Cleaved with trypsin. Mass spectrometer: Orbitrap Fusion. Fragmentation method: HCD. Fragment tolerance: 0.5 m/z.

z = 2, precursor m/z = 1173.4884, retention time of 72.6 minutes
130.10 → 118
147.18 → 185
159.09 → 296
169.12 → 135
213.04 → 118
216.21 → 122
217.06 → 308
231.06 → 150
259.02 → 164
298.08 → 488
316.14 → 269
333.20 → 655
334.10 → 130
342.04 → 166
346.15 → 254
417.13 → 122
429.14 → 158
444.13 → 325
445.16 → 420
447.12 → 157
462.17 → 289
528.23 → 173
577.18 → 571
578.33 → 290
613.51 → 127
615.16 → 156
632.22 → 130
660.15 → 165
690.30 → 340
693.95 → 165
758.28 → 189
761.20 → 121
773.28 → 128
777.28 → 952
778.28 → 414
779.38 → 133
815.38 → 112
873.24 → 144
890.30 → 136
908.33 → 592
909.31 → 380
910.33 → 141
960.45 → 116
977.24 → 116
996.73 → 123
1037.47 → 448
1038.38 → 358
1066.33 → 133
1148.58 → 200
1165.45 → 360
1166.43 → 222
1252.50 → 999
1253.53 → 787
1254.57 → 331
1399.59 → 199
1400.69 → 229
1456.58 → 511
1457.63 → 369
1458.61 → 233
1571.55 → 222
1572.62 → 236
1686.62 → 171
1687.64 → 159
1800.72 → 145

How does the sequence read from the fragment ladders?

A precursor at m/z 1173.4884 with charge 2+ means a neutral mass of 2344.962 Da.

Start at 19.018 (water plus a proton) and follow the y series from the C-terminus:
y1 147.18: +128.16 = K/Q
y2 333.20: +186.02 = W
y3 462.17: +128.97 = E
y4 577.18: +115.01 = D
y5 690.30: +113.12 = L/I
y6 777.28: +86.98 = S
y7 908.33: +131.05 = M
y8 1037.47: +129.14 = E
y9 1165.45: +127.98 = K/Q
y10 1252.50: +87.05 = S
y11 1399.59: +147.09 = F
y12 1456.58: +56.99 = G
y13 1571.55: +114.97 = D
y14 1686.62: +115.07 = D
y15 1800.72: +114.10 = N
From: last y ion; to: whole peptide (MH+); difference: 545.25 = an unresolved gap

b series, N-terminal residue first, counted from a proton (1.007):
b? 316.14: +315.13 = a mass that would fit E + W
b? 445.16: +129.02 = E
b? 660.15: +214.99 = a mass that would fit K/Q + S, or N + T
b? 890.30: +230.15 = a mass that would fit D + D, or E + T, or M + V

From b 445.16, y 1800.72 and the neutral mass: 101.10 = T

That gives (315.13 Da)ETNDDGFS(K/Q)EMSLDEW(K/Q); these steps do not settle the rest. L = Leu or Ile.

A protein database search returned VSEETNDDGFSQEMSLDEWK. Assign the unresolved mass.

VSE weighs 315.143, for the gap of 315.13.
The peptide's calculated mass is 2344.964 Da.

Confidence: 99%
Fragment ions: 130.10 is y1-NH3 | 147.18 is y1 | 169.12 is b2-H2O | 298.08 is b3-H2O | 316.14 is b3 | 333.20 is y2 | 417.13 is a4 | 444.13 is y3-H2O | 445.16 is b4 | 462.17 is y3 | 528.23 is b5-H2O | 577.18 is y4 | 578.33 is y4 isotope | 632.22 is a6 | 660.15 is b6 | 690.30 is y5 | 758.28 is b7-NH3 | 777.28 is y6 | 778.28 is y6 isotope | 873.24 is b8-NH3 | 890.30 is b8 | 908.33 is y7 | 909.31 is y7 isotope | 1037.47 is y8 | 1038.38 is y8 isotope | 1165.45 is y9 | 1166.43 is y9 isotope | 1252.50 is y10 | 1253.53 is y10 isotope | 1399.59 is y11 | 1456.58 is y12 | 1457.63 is y12 isotope | 1571.55 is y13 | 1572.62 is y13 isotope | 1686.62 is y14 | 1687.64 is y14 isotope | 1800.72 is y15